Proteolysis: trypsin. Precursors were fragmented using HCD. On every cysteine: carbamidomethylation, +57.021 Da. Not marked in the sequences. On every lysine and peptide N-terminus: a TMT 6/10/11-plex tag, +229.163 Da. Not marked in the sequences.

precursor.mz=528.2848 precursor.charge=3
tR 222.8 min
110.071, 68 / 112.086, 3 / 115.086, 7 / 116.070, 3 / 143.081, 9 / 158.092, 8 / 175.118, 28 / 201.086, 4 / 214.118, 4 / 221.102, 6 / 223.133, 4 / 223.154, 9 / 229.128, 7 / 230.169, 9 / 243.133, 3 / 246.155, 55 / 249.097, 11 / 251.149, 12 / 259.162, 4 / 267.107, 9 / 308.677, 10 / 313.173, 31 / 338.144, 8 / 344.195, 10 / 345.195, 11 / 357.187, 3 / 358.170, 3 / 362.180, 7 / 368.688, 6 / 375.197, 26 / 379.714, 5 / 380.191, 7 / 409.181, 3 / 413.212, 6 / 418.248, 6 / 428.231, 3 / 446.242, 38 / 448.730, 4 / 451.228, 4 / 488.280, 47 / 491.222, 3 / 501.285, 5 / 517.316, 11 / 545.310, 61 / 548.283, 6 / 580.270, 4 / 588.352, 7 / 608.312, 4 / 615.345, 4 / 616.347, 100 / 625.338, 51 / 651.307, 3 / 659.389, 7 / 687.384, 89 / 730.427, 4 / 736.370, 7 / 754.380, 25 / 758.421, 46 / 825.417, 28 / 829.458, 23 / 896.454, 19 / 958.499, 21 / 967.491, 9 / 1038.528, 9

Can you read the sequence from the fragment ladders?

Neutral mass 1581.833 Da (precursor m/z 528.2848, 3+).

y series (read from the C-terminus; start 19.018, water plus a proton):
y1 175.118: +156.100 = R
y2 246.155: +71.037 = A
y3 375.197: +129.042 = E
y4 488.280: +113.083 = L/I
y5 625.338: +137.058 = H
y6 754.380: +129.042 = E
y7 825.417: +71.037 = A
y8 896.454: +71.037 = A
y9 967.491: +71.037 = A
y10 1038.528: +71.037 = A
MH+ exceeds the last y ion by 544.31, corresponding to an unread stretch

b fragments, read from the N-terminus, starting with one proton (1.007):
b1 345.195: +344.188 = D with the terminal +229.16
b2 446.242: +101.047 = T
b3 545.310: +99.068 = V
b4 616.347: +71.037 = A
b5 687.384: +71.037 = A
b6 758.421: +71.037 = A
b7 829.458: +71.037 = A
b8 958.499: +129.041 = E

DTVAAAAEHLEAR is the matched peptide, and its calculated mass is 1581.831 Da. The steps do not tell L from I, so the letters chosen there are not shown by the ladders.

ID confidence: very strong, 99%
Interpreted peaks:
110.071  imm H
112.086  imm R-NH3
115.086  int. AA-CO
143.081  int. AA
158.092  y1-NH3+
175.118  y1+
201.086  int. AE
214.118  int. AAA
223.154  int. HL-CO
229.128  y2-NH3+
230.169  tag ion
243.133  int. LE
246.155  y2+
249.097  int. EH-H2O
251.149  int. HL
267.107  int. EH
313.173  y5++
338.144  int. AEH
345.195  b1+
357.187  y3-H2O+
358.170  y3-NH3+
362.180  int. EHL-H2O
368.688  y6-H2O++
375.197  y3+
380.191  int. EHL
409.181  int. AAEH
413.212  y7++
418.248  a2+
428.231  b2-H2O+
446.242  b2+
448.730  y8++
451.228  int. AEHL
488.280  y4+
517.316  a3+
545.310  b3+
548.283  b9++
588.352  a4+
608.312  y5-NH3+
616.347  b4+
625.338  y5+
659.389  a5+
687.384  b5+
730.427  a6+
736.370  y6-H2O+
754.380  y6+
758.421  b6+
825.417  y7+
829.458  b7+
896.454  y8+
958.499  b8+
967.491  y9+
1038.528  y10+